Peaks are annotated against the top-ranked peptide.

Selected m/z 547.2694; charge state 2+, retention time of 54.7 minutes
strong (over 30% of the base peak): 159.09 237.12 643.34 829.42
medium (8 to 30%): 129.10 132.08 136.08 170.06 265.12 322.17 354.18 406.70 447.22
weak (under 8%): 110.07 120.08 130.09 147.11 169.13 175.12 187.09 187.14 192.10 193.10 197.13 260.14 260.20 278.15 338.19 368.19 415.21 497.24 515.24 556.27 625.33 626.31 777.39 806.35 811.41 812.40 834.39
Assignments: y1-H2O 129.10 | y1-NH3 130.09 | immonium Y 136.08 | y1 147.11 | immonium W 159.09 | PV-CO internal 169.13 | PV internal 197.13 | a2 237.12 | b2 265.12 | y6²⁺ 322.17 | PVGN internal 368.19 | y7-NH3²⁺ 406.70 | y7²⁺ 415.21 | y4 447.22 | PVGNE internal 497.24 | y6-H2O 625.33 | y6-NH3 626.31 | y6 643.34 | y7-H2O 811.41 | y7-NH3 812.40 | y7 829.42
Plausible peptides:
  TYWPVGNEK - confident, 99%
Molecular formula: C51H72N12O15
Theoretical neutral mass: 1092.5240 Da
Share of listed intensity explained: 82%
Source protein: tRNA cytosine-5-methylases and related enzymes of the NOL1/NOP2/sun superfamily (A0A0F7SHP0)
Residues: 411-419
Precursor neutral mass: 1092.524 Da

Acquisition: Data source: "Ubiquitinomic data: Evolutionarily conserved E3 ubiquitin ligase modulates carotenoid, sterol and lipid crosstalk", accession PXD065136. Sampled organism(s): Phaffia rhodozyma. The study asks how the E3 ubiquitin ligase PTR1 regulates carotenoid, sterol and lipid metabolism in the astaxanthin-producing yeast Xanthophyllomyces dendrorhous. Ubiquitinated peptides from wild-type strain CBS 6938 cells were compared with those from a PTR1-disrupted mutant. Proteins were extracted from 12 h cultures in urea buffer, alkylated with iodoacetamide, digested with trypsin and desalted on C18. K-ε-GG peptides were enriched by antibody. Analysis used nanoLC C18 on a Q Exactive HF-X in positive mode, DDA top20 with HCD. Recorded for this sample: strain: CBS 6938; material: cells; time: 12 h culture; extract: K-ε-GG ubiquitin remnant peptide enrichment. Enzymatic digestion was performed using trypsin. How were the spectra acquired? On Q Exactive HF-X, using HCD.